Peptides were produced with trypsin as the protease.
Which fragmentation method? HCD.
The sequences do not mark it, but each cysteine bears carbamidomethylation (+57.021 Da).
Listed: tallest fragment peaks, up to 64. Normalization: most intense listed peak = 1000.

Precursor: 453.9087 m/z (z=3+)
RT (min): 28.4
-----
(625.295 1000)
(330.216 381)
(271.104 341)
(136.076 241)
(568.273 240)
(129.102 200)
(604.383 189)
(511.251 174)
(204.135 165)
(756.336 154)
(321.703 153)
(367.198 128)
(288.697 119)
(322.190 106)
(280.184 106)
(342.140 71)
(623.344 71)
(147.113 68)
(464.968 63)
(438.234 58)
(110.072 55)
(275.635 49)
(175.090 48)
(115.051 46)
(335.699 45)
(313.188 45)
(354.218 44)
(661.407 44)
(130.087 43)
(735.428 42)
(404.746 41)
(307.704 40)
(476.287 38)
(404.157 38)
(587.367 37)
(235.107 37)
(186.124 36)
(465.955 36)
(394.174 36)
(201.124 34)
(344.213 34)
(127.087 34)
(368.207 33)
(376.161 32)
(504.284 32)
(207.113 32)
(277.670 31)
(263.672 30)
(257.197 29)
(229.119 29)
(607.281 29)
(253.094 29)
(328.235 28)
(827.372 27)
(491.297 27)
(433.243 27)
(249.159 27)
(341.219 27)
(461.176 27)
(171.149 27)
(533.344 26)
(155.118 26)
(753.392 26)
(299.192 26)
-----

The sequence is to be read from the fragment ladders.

The precursor at m/z 453.9087 with charge 3+ has a neutral mass of 1358.704 Da.

y series from the C-terminal end, starting value H2O + H+ (19.018):
y1 147.113: +128.095 = K
y2 204.135: +57.022 = G
y3 367.198: +163.063 = Y
y5 511.251: +144.053 = a gap that may be G + S (this step gives no order)
y6 568.273: +57.022 = G
y7 625.295: +57.022 = G
y8 756.336: +131.041 = M
y9 827.372: +71.036 = A
From the final y ion to the whole peptide (MH+): 532.34 = an unassigned stretch

Beginning at a proton (1.007), read the b ions from the N-terminus:
b2 257.197: +256.190 = perhaps K + K
b4 533.344: +276.147 = a gap that may be L/I + Y (this step gives no order)
b5 604.383: +71.039 = A
b6 735.428: +131.045 = M

So far the sequence reads [gap 256.190][gap 276.147]AMGG[gap 144.053]YGK, with masses in place of the unread parts.

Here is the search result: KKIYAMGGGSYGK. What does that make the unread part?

256.190: KK, 256.190 by calculation
276.147: IY, 276.147 by calculation
144.053: GS, 144.053 by calculation
Peptide mass: 1358.702 Da (calculated).

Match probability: 99%
Fragment annotation:
m/z 625.295: y(7)
m/z 136.076: imm(Y)
m/z 568.273: y(6)
m/z 129.102: b(2)++
m/z 604.383: b(5)
m/z 511.251: y(5)
m/z 204.135: y(2)
m/z 756.336: y(8)
m/z 367.198: y(3)
m/z 147.113: y(1)
m/z 275.635: y(6)-H2O++
m/z 115.051: int GG
m/z 130.087: y(1)-NH3
m/z 735.428: b(6)
m/z 476.287: int KIYA
m/z 235.107: int YA
m/z 186.124: y(2)-H2O
m/z 207.113: int YA-CO
m/z 257.197: b(2)
m/z 607.281: y(7)-H2O
m/z 827.372: y(9)
m/z 533.344: b(4)